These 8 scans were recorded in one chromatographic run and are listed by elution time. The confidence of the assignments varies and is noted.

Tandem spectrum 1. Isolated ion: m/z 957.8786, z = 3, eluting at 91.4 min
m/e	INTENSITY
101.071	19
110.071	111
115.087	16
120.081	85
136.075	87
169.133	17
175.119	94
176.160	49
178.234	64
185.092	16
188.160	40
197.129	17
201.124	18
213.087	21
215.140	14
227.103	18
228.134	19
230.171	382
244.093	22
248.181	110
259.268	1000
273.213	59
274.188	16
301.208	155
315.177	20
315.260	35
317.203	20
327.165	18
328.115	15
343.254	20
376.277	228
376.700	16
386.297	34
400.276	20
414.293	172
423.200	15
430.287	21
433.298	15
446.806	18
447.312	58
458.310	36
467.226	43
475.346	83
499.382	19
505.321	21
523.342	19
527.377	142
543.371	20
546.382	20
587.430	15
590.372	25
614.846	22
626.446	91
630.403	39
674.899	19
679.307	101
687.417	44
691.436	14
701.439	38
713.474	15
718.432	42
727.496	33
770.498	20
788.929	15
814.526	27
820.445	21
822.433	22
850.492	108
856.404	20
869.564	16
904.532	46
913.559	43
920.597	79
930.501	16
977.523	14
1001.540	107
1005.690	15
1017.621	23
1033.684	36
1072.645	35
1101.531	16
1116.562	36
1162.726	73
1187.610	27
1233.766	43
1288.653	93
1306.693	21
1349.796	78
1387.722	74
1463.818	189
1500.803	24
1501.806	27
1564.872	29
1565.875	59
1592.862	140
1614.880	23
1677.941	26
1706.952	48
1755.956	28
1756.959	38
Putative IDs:
1) (tmt)-K(tmt)LGYIEADDELFISVQDVK(tmt) via the M+2 peak (0.99)
Calculated mass: 2868.6093 Da | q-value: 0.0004 | Protein match: Ribonuclease J2 (rnjB, O31760) | Protein's organism: Bacillus subtilis | Observed mass: 2870.614 Da (M+2 peak) | Order taken from the database: L2-Y4, L11-F12, S14-V15
Identified fragments:
mz,ion
101.071,Imm-Q
120.081,Imm-F
136.075,Imm-Y
230.171,cleaved tag
376.277,y(1)
475.346,y(2)
587.430,b(1)
590.372,y(3)
674.899,b(8)++
718.432,y(4)
904.532,y(6)
920.597,b(4)
1005.690,a(5)
1017.621,y(7)
1033.684,b(5)
1162.726,b(6)
1233.766,b(7)
1463.818,b(9)
1564.872,a(10)
1565.875,a(10) isotope
1592.862,b(10)

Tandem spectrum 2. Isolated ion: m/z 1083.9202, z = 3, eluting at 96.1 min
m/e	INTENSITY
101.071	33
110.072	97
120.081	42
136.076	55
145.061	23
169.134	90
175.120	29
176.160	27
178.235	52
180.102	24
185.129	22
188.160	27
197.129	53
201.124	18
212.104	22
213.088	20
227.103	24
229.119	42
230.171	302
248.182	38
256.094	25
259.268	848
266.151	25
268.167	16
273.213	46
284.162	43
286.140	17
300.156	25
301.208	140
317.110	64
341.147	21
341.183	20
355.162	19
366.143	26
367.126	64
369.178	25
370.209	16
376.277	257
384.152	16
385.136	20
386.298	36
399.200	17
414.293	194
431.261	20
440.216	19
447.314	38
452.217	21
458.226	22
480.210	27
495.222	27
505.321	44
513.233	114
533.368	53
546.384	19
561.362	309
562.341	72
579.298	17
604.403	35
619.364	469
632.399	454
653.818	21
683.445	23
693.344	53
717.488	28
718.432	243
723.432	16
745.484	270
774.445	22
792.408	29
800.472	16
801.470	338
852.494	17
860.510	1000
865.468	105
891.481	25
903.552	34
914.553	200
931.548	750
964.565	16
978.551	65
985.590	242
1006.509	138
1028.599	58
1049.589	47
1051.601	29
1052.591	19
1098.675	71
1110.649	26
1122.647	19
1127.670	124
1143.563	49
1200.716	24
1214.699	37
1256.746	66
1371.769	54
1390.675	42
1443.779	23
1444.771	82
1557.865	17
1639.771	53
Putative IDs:
1) (tmt)-ALFALDAPVSGGDIGAQN(deam)GTLAIM(ox)VGGEK(tmt) via the M+2 peak (0.50)
2) (tmt)-ALFALDAPVSGGDIGAQNGTLAIM(ox)VGGEK(tmt) via the M+3 peak (0.35)
A deamidated peptide is hard to tell from a heavier isotope of the unmodified one.
Protein match: Uncharacterized oxidoreductase YkwC (ykwC, O34948) | Protein's organism: Bacillus subtilis | Observed mass: 3248.739 Da (M+2 peak)
Identified fragments for the leading candidate:
mz,ion
101.071,Imm-Q
120.081,Imm-F
145.061,int. SG
169.134,int. PV-CO
185.129,int. AL
197.129,int. PV
201.124,int. LD-CO
229.119,int. LD
230.171,cleaved tag
266.151,int. PVS-H2O
268.167,int. APV
273.213,a(1)
284.162,int. PVS
286.140,int. GDI
300.156,int. ALD
301.208,b(1)
317.110,int. SGGD
341.183,int. PVSG
370.209,int. IGAQ
376.277,y(1)
386.298,a(2)
414.293,b(2)
505.321,y(2)
513.233,int. PVSGGD
533.368,a(3)
561.362,b(3)
562.341,y(3)
604.403,a(4)
619.364,y(4)
632.399,b(4)
717.488,a(5)
718.432,y(5)
745.484,b(5)
801.470,y(6)-CH4SO
860.510,b(6)
865.468,y(6)
903.552,a(7)
914.553,y(7)-CH4SO
931.548,b(7)
978.551,y(7)
985.590,y(8)-CH4SO
1028.599,b(8)
1049.589,y(8)
1098.675,y(9)-CH4SO
1127.670,b(9)
1214.699,b(10)
1256.746,y(11)-CH4SO
1371.769,y(12)-CH4SO
1443.779,b(13)
1444.771,b(13) isotope

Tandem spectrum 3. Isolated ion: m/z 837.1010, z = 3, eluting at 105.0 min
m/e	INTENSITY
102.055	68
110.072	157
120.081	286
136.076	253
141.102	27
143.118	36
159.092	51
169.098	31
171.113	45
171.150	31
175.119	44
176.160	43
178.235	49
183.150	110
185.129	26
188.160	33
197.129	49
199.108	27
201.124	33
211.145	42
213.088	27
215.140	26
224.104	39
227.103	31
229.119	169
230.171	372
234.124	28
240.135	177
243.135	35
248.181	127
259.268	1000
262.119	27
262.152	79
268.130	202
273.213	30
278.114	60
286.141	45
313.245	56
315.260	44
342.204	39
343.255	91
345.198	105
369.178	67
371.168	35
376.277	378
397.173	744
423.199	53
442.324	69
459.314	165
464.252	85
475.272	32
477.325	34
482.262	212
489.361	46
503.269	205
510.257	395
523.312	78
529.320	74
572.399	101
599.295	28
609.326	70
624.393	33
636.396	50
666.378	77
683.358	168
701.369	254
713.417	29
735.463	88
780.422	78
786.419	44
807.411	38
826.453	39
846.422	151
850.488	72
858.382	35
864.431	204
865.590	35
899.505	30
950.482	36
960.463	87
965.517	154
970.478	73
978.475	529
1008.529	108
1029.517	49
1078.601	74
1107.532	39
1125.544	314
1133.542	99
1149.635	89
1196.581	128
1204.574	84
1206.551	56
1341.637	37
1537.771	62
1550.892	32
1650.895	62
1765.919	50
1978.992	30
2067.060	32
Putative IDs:
1) (tmt)-DGTPTYNFAVAIDDYLM(ox)K(tmt) via the M+1 peak (0.99)
Calculated mass: 2507.2660 Da | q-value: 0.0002 | Protein match: Glutamate--tRNA ligase (gltX, P22250) | Protein's organism: Bacillus subtilis | Observed mass: 2508.281 Da (M+1 peak) | Order taken from the database: G2-T3, P4-T5, V10-I12, D13-Y15
Identified fragments:
mz,ion
120.081,Imm-F
136.076,Imm-Y
230.171,cleaved tag
345.198,b(1)
376.277,y(1)
459.314,y(2)-CH4SO
475.272,a(3)
503.269,b(3)
523.312,y(2)
572.399,y(3)-CH4SO
636.396,y(3)
683.358,b(5)-H2O
701.369,b(5)
735.463,y(4)-CH4SO
846.422,b(6)-H2O
850.488,y(5)-CH4SO
864.431,b(6)
950.482,a(7)
960.463,b(7)-H2O
965.517,y(6)-CH4SO
978.475,b(7)
1029.517,y(6)
1078.601,y(7)-CH4SO
1107.532,b(8)-H2O
1125.544,b(8)
1149.635,y(8)-CH4SO
1196.581,b(9)

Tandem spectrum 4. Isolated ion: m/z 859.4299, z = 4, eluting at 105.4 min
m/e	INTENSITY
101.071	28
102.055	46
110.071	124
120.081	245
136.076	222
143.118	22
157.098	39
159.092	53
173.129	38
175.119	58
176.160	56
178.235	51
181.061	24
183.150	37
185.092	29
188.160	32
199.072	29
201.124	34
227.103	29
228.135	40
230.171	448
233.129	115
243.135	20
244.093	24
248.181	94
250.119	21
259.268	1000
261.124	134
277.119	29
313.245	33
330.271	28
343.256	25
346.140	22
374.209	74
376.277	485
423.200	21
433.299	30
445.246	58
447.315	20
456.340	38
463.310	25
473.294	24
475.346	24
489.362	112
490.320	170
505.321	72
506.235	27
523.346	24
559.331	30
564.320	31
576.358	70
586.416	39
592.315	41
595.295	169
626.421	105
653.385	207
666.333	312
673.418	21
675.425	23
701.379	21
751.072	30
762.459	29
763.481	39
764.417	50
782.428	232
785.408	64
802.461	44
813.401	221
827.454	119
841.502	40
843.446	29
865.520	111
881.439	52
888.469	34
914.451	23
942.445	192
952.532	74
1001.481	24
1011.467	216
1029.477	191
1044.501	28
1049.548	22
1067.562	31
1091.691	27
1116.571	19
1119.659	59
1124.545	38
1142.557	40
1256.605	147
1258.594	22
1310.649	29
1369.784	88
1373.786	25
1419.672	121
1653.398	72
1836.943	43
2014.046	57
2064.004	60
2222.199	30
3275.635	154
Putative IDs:
1) (tmt)-SYDAFESINYPYIAFINEDGIEYNK(tmt) via the M+1 peak (0.99)
Calculated mass: 3432.6807 Da | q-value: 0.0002 | Protein match: L-asparaginase 1 (ansA, P26900) | Protein's organism: Bacillus subtilis | Observed mass: 3433.690 Da (M+1 peak) | Order taken from the database: S1-D3, P11-I16, N17-E18, G20-I21
Identified fragments:
mz,ion
102.055,Imm-E
120.081,Imm-F
136.076,Imm-Y
173.129,int. SI-CO
201.124,int. SI
228.135,int. IN
230.171,cleaved tag
233.129,int. YP-CO
243.135,int. IE
244.093,int. NE
261.124,int. YP
277.119,int. FE
374.209,int. PYI
376.277,y(1)
445.246,int. PYIA
473.294,y(2)-NH3
490.320,y(2)
592.315,int. PYIAF
595.295,b(3)
653.385,y(3)
666.333,b(4)
764.417,y(4)-H2O
782.428,y(4)
785.408,a(5)
813.401,b(5)
914.451,a(6)
942.445,b(6)
952.532,y(6)
1001.481,a(7)
1011.467,b(7)-H2O
1029.477,b(7)
1049.548,y(7)-H2O
1067.562,y(7)
1124.545,b(8)-H2O
1142.557,b(8)
1256.605,b(9)
1310.649,y(9)
1419.672,b(10)

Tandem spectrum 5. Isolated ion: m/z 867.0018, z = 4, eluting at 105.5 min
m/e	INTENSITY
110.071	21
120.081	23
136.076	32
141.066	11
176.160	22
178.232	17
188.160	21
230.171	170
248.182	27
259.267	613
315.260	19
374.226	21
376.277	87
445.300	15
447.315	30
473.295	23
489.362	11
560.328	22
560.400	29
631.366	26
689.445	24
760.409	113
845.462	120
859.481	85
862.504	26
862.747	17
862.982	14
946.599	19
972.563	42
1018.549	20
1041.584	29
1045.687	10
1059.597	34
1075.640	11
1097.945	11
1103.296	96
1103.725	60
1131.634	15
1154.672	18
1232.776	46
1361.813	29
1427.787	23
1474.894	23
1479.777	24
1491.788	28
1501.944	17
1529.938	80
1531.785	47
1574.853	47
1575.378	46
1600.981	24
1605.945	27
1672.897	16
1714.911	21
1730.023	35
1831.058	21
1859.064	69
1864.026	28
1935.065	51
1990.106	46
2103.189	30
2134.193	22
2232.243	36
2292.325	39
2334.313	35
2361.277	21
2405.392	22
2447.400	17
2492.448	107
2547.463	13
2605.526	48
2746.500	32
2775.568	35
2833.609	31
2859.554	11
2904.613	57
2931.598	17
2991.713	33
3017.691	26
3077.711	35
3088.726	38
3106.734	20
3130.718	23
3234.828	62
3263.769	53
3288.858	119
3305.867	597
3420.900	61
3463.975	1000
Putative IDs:
1) (tmt)-GSVSAEVISLK(tmt)AEEMIEEGK(tmt)ELAK(tmt) via the M+1 peak (0.99)
Calculated mass: 3462.9667 Da | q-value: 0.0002 | Protein match: Transaldolase (tal, P19669) | Protein's organism: Bacillus subtilis | Observed mass: 3463.978 Da (M+1 peak) | Order taken from the database: G1-S2, G19-K20
Identified fragments:
mz,ion
230.171,cleaved tag
374.226,b(2)
376.277,y(1)
445.300,a(3)
447.315,y(2)
473.295,b(3)
560.328,b(4)
560.400,y(3)
631.366,b(5)
689.445,y(4)
760.409,b(6)
859.481,b(7)
862.504,precursor-NH3++++
972.563,b(8)
1041.584,b(9)-H2O
1059.597,b(9)
1103.725,y(6)
1154.672,b(10)-H2O
1232.776,y(7)
1361.813,y(8)
1474.894,y(9)
1501.944,a(11)
1529.938,b(11)
1600.981,b(12)
1605.945,y(10)
1730.023,b(13)
1831.058,a(14)
1859.064,b(14)
1864.026,y(12)
1935.065,y(13)
1990.106,b(15)
2103.189,b(16)
2232.243,b(17)
2292.325,y(14)
2361.277,b(18)
2405.392,y(15)
2492.448,y(16)
2605.526,y(17)
2775.568,b(20)
2904.613,b(21)
2991.713,y(21)
3017.691,b(22)
3088.726,b(23)

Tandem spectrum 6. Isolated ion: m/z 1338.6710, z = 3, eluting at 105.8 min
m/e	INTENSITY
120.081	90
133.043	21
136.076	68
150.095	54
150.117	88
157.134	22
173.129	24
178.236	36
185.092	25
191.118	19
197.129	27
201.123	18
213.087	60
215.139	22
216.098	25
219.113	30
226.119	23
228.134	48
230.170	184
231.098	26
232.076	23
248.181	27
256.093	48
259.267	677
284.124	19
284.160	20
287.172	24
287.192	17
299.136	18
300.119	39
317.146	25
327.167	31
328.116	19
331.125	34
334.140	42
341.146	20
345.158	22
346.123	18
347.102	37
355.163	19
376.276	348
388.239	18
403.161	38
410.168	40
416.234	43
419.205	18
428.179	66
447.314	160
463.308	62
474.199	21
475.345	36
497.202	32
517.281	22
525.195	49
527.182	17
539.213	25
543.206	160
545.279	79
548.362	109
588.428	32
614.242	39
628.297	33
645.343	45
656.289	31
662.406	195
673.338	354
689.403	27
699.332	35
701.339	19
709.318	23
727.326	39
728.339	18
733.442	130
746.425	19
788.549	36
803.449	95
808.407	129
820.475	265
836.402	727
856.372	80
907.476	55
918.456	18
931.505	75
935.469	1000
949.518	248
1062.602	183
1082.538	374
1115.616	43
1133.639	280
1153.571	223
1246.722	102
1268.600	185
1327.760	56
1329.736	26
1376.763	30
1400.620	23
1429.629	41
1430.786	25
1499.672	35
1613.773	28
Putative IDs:
1) (tmt)-GEEQYVFADC(cam)AINIAPDSQDLAEIAIESANTAK(tmt) via the M+2 peak (0.90)
2) (tmt)-GEEQYVFADC(cam)AIN(deam)IAPDSQDLAEIAIESANTAK(tmt) via the M+1 peak (0.05)
A deamidated peptide is hard to tell from a heavier isotope of the unmodified one.
Calculated mass: 4010.9825 Da | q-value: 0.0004 | Protein match: Phosphate acetyltransferase (pta, P39646) | Protein's organism: Bacillus subtilis | Observed mass: 4012.991 Da (M+2 peak) | Order taken from the database: C10-A11, I12-E23
Identified fragments for the leading candidate:
mz,ion
120.081,Imm-F
133.043,Imm-C(cam)
136.076,Imm-Y
185.092,int. PD-CO
191.118,int. FA-CO
213.087,int. PD
216.098,int. SQ
219.113,int. FA
228.134,int. IN
230.170,cleaved tag
232.076,int. C(cam)A
284.124,int. APD
287.192,b(1)
300.119,int. PDS
331.125,int. DSQ
334.140,int. FAD
345.158,int. C(cam)AI
347.102,int. ADC(cam)
376.276,y(1)
388.239,a(2)
416.234,b(2)
428.179,int. PDSQ
447.314,y(2)
517.281,a(3)
543.206,int. PDSQD
545.279,b(3)
548.362,y(3)
645.343,a(4)
656.289,int. PDSQDL
662.406,y(4)
673.338,b(4)
733.442,y(5)
803.449,y(6)-NH3
808.407,a(5)
820.475,y(6)
836.402,b(5)
907.476,a(6)
931.505,y(7)-H2O
935.469,b(6)
949.518,y(7)
1062.602,y(8)
1082.538,b(7)
1133.639,y(9)
1153.571,b(8)
1246.722,y(10)
1268.600,b(9)
1499.672,b(11)

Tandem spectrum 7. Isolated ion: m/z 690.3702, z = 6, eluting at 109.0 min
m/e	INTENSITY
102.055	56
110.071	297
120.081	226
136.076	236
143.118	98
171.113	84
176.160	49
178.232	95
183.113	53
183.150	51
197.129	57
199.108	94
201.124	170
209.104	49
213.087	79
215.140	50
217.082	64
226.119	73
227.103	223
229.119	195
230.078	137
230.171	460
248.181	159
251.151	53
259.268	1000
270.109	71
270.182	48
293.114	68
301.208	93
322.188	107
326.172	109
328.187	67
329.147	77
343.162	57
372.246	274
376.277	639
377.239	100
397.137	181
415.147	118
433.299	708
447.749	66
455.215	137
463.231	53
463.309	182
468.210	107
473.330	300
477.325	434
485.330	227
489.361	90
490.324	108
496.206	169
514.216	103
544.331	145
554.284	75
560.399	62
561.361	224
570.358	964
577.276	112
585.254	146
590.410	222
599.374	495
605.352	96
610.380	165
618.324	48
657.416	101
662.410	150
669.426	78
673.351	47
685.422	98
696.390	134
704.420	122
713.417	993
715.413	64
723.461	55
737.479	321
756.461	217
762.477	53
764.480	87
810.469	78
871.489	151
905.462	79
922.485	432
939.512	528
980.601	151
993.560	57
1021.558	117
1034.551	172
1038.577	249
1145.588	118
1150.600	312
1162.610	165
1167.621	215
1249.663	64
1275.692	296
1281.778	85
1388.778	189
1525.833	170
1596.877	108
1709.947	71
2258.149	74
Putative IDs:
1) (tmt)-AALNNPEVEVVAVNDLTDANM(ox)LAHLLQYDSVHGK(tmt) via the M+2 peak (0.90)
2) (tmt)-AALNNPEVEVVAVN(deam)DLTDANM(ox)LAHLLQYDSVHGK(tmt) via the M+1 peak (0.05)
A deamidated peptide is hard to tell from a heavier isotope of the unmodified one.
Calculated mass: 4134.1461 Da | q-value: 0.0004 | Protein match: Glyceraldehyde-3-phosphate dehydrogenase 1 (gapA, P09124) | Protein's organism: Bacillus subtilis | Observed mass: 4136.178 Da (M+2 peak) | Order taken from the database: V10-L16, T17-M21
Identified fragments for the leading candidate:
mz,ion
102.055,Imm-E
110.071,Imm-H
136.076,Imm-Y
143.118,int. VA-CO
171.113,int. VA
197.129,int. LT-H2O
199.108,int. PE-CO
201.124,int. EV-CO
209.104,int. AH
215.140,int. LT
217.082,int. TD
227.103,int. PE
229.119,int. EV
230.078,int. ND
230.171,cleaved tag
251.151,int. HL
270.182,int. VVA
301.208,b(1)
322.188,int. LAH
326.172,int. PEV
328.187,int. VEV
329.147,int. VND
343.162,int. NDL
372.246,b(2)
376.277,y(1)
433.299,y(2)
455.215,int. PEVE
485.330,b(3)
554.284,int. PEVEV
570.358,y(3)
599.374,b(4)
669.426,y(4)
685.422,a(5)
696.390,b(5)-NH3
713.417,b(5)
756.461,y(5)
810.469,b(6)
871.489,y(6)
922.485,b(7)-NH3
939.512,b(7)
1034.551,y(7)
1038.577,b(8)
1145.588,y(8)-NH3
1150.600,b(9)-NH3
1162.610,y(8)
1167.621,b(9)
1249.663,b(10)-NH3
1275.692,y(9)
1388.778,y(10)
1525.833,y(11)
1596.877,y(12)
1709.947,y(13)
2258.149,y(18)

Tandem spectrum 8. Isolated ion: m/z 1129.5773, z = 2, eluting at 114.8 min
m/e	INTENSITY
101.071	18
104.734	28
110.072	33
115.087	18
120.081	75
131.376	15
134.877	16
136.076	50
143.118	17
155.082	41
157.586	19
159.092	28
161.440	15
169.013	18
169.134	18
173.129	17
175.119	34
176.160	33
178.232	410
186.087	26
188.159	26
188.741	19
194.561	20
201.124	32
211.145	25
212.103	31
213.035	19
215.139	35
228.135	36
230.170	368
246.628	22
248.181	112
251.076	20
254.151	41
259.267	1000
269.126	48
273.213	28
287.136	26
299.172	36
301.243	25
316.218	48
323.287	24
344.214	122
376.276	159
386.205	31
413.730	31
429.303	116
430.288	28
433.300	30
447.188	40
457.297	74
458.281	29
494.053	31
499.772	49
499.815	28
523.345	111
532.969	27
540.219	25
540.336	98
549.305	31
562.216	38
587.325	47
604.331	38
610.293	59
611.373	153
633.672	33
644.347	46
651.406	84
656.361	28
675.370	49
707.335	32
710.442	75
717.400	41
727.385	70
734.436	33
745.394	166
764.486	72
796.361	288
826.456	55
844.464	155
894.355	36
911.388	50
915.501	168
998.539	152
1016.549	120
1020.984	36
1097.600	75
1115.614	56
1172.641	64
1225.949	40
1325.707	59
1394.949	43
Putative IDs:
1) (tmt)-NIM(ox)AVPTVYLN(deam)GESFGSGR (0.40)
Observed mass: 2257.140 Da
Identified fragments:
mz,ion
120.081,Imm-F
136.076,Imm-Y
175.119,y(1)
230.170,cleaved tag
316.218,a(1)
344.214,b(1)
429.303,a(2)
447.188,y(9)-H2O++
457.297,b(2)
540.336,b(3)-CH4SO
604.331,b(3)
610.293,y(6)
611.373,b(4)-CH4SO
675.370,b(4)
710.442,b(5)-CH4SO
796.361,y(8)
894.355,y(9)-NH3
911.388,y(9)

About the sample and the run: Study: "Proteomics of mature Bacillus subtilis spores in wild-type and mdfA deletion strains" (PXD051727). Sample organism: Bacillus subtilis PY79. Sample details: strain: PY79; material: mature spores; extract: high pH reversed-phase peptide fraction; fraction: 4. Proteolysis was carried out with trypsin. Measurements were performed with Orbitrap Fusion as the instrument.